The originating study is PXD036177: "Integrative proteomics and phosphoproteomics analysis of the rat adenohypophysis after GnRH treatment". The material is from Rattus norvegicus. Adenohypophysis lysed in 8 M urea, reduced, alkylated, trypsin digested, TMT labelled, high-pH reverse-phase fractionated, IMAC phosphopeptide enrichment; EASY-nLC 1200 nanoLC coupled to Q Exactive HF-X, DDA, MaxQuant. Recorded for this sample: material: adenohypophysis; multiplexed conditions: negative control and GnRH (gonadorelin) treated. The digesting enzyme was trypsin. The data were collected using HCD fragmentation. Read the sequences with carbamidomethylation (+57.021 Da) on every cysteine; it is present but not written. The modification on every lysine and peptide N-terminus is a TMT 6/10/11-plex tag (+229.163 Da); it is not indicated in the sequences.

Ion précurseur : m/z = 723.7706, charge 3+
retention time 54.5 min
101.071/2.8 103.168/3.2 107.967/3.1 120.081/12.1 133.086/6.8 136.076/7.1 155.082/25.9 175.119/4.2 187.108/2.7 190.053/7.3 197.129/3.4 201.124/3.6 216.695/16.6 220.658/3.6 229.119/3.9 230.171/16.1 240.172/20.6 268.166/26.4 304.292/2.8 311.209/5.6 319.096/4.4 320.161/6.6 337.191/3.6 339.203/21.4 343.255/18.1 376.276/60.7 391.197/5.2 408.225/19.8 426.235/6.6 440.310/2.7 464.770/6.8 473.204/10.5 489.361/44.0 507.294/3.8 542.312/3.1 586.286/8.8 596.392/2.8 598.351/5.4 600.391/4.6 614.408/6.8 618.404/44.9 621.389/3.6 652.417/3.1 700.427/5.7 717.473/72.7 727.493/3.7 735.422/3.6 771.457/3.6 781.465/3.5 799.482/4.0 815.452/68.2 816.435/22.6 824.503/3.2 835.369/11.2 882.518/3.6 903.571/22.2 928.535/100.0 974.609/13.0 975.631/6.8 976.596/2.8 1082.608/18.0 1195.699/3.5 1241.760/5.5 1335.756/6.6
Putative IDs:
* LPPYDIPGIASVVELK (very strong, 99%)
Mods: only the fixed ones; Chemical formula: C97[13C]8H171N19[15N]2O27; Precursor mass error: +1.7 ppm; Explained intensity: 73%; Backbone bonds with an ion: 12 of 15; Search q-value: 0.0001; Protein: Nucleoporin 160 (Nup160, D3ZBL6); Order not shown by the fragments: P3-Y4, P7-G8, S11-V12
What each peak is: y(1) (376.276); y(2) (489.361); y(3) (618.404); y(4) (717.473); y(6) (903.571); y(7) (974.609); y(10) (1241.760); y(10)++ (621.389); b(1) (343.255); b(2) (440.310); b(4) (700.427); b(5) (815.452); b(6) (928.535); b(8) (1082.608); b(9) (1195.699); y(3)-H2O (600.391); b(11)-H2O (1335.756); int. PG (155.082); int. SV (187.108); int. DI-CO (201.124); int. DI (229.119); int. IPG (268.166); int. PGIA (339.203); int. PGIAS (426.235); int. PPYD (473.204); int. PPYDI (586.286); Imm-Y (136.076); cleaved tag (230.171)